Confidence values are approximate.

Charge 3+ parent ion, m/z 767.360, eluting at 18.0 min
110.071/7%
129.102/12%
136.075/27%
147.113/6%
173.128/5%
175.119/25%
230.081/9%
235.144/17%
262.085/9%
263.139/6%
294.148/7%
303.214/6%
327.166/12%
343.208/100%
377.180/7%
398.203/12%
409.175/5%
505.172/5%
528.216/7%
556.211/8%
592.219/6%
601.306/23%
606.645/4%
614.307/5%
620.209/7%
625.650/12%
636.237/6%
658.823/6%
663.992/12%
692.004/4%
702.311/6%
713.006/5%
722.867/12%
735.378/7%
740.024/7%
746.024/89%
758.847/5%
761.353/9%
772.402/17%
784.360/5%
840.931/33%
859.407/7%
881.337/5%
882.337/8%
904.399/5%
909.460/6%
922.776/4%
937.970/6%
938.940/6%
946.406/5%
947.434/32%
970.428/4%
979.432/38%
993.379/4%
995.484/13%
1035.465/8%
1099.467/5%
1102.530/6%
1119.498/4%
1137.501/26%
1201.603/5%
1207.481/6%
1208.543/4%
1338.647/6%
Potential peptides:
- YM(ox)DGHHVKDISC(cam)LNRDPAR, 0.99
Modified residues: oxidation on M2 and carbamidomethylation on C12
Elemental formula: C95H150N32O31S2
Monoisotopic mass: 2299.0586 Da
Bond coverage: 11 of 18
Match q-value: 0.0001
Organism: Homo sapiens
Annotated peaks: Imm-H = 110.07 | Imm-Y = 136.08 | y1 = 175.12 | y3 = 343.21 | b5-CH4SO = 556.21 | a5 = 592.22 | y10^2+ = 601.31 | b5 = 620.21 | y16^3+ = 625.65 | y11^2+ = 658.82 | y17^3+ = 663.99 | y18^3+ = 713.01 | y12^2+ = 722.87 | precursor-CH4SO^3+ = 746.02 | precursor-H2O^3+ = 761.35 | y13^2+ = 772.40 | y14^2+ = 840.93 | y15^2+ = 909.46 | y16^2+ = 937.97 | b16-H2O^2+ = 970.43 | b16^2+ = 979.43 | y17^2+ = 995.48 | b9-CH4SO = 1035.47 | b9 = 1099.47 | y10 = 1201.60

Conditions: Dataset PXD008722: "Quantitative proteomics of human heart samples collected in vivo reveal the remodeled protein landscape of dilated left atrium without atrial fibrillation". Organism of origin: Homo sapiens. Recorded for this sample: material: right atrium biopsy; clinical group: mitral valve regurgitation; fraction: 3. Enzyme: trypsin. Acquired on Q Exactive with HCD.